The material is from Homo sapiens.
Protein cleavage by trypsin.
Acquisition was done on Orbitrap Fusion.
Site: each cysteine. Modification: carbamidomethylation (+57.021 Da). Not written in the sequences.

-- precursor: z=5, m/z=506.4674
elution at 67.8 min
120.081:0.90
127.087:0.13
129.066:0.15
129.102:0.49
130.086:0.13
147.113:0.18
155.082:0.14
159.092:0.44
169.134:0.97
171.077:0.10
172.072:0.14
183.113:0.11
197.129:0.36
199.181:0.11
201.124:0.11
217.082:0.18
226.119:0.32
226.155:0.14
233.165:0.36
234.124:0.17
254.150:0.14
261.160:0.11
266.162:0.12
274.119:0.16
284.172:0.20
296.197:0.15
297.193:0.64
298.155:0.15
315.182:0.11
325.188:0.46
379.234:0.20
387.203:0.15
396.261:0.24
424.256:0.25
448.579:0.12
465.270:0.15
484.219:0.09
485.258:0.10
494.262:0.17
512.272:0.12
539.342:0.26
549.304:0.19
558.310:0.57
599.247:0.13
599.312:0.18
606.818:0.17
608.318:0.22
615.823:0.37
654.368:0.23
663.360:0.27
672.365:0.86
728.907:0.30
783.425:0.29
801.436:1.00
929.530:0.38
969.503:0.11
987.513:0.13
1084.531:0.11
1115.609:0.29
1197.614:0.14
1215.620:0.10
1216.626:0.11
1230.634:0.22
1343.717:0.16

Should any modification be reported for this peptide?
Negative.

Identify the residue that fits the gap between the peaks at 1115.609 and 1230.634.
The step is 115.025; aspartate (D) has residue mass 115.027 and matches it.

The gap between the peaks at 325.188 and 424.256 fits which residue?
For a gap of 99.068, the match is valine (V), with residue mass 99.068.

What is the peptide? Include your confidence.
1. AGPVVTDNGNFILDWKFDRVHK: very strong

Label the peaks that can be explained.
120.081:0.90 Imm-F
127.087:0.13 int GP-CO
129.066:0.15 b(2)
129.102:0.49 y(1)-H2O
130.086:0.13 y(1)-NH3
147.113:0.18 y(1)
155.082:0.14 int GP
159.092:0.44 Imm-W
169.134:0.97 int PV-CO
171.077:0.10 ?
172.072:0.14 int NG
183.113:0.11 int VT-H2O
197.129:0.36 int PV
199.181:0.11 ?
201.124:0.11 int VT
217.082:0.18 int TD
226.119:0.32 b(3)
226.155:0.14 ?
233.165:0.36 int FI-CO
234.124:0.17 ?
254.150:0.14 int GPV
261.160:0.11 int FI
266.162:0.12 y(2)-H2O
274.119:0.16 ?
284.172:0.20 y(2)
296.197:0.15 int PVV
297.193:0.64 a(4)
298.155:0.15 ?
315.182:0.11 int WK
325.188:0.46 b(4)
379.234:0.20 ?
387.203:0.15 ?
396.261:0.24 a(5)
424.256:0.25 b(5)
448.579:0.12 y(10)^3+
465.270:0.15 y(7)^2+
484.219:0.09 ?
485.258:0.10 ?
494.262:0.17 ?
512.272:0.12 int PVVTD
539.342:0.26 y(4)
549.304:0.19 y(8)-H2O^2+
558.310:0.57 y(8)^2+
599.247:0.13 ?
599.312:0.18 ?
606.818:0.17 y(9)-H2O^2+
608.318:0.22 ?
615.823:0.37 y(9)^2+
654.368:0.23 y(5)
663.360:0.27 y(10)-H2O^2+
672.365:0.86 y(10)^2+
728.907:0.30 y(11)^2+
783.425:0.29 y(6)-H2O
801.436:1.00 y(6)
929.530:0.38 y(7)
969.503:0.11 ?
987.513:0.13 ?
1084.531:0.11 ?
1115.609:0.29 y(8)
1197.614:0.14 ?
1215.620:0.10 ?
1216.626:0.11 ?
1230.634:0.22 y(9)
1343.717:0.16 y(10)

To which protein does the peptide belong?
Ribose-5-phosphate isomerase (RPIA, P49247), residues 246 to 267.

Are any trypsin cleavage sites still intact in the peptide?
After K16 and R19; 2 in total.

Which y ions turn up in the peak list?
y1, y2, y4, y5, y6, y7, y8, y9, y10 and y11.